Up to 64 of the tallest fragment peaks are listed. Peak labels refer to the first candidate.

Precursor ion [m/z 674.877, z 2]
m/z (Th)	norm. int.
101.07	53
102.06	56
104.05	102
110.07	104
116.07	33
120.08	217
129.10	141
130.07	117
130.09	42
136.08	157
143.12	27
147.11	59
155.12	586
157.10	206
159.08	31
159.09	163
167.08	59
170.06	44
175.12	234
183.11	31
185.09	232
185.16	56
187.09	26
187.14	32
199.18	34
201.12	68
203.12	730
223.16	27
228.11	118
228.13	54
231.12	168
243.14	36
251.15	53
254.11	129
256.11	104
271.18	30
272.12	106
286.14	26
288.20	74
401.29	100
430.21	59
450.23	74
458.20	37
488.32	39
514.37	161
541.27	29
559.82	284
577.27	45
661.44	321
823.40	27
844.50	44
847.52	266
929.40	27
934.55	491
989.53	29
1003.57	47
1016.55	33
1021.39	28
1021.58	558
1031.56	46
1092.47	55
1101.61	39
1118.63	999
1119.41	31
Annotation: 175.12 is y1; 288.20 is y2; 401.29 is y3; 514.37 is y4; 661.44 is y5; 847.52 is y6; 934.55 is y7; 1021.58 is y8; 1118.63 is y9; 559.82 is y9^2+; 231.12 is b2; 271.18 is y2-17; 1003.57 is y8-18; 1101.61 is y9-17; 203.12 is a2; 157.10 is internal PS-28; 167.08 is internal PS-18; 185.09 is internal PS; 254.11 is internal PSS-18; 272.12 is internal PSS; 458.20 is internal PSSW; 104.05 is M immonium; 120.08 is F immonium; 159.09 is W immonium
Sequence: VMPSSWFLLLR (near certain, 99%)
Modified residues: none | Theoretical neutral mass: 1347.7373 Da | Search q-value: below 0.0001 | Precursor neutral mass: 1347.739 Da | Residues the ladder does not order: V1-M2

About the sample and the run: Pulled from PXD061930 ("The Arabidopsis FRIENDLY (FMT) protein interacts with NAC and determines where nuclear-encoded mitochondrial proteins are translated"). This sample is of Arabidopsis thaliana origin. The study asks which proteins are near the Arabidopsis FRIENDLY (FMT) protein during translation, using TurboID proximity labelling. Seedlings expressing Turbo-FMT or the Turbo-YFP control were labelled with biotin, with or without prior cycloheximide to block translation. Biotinylated proteins were purified and identified by LC-MS/MS. Conditions of this sample: material: seedlings; time: 8 days growth, 6 h biotin labelling; medium: liquid medium; extract: streptavidin-purified biotinylated proteins, on-bead trypsin digest. Digestion was done with trypsin. The peptides were measured on Q Exactive Plus.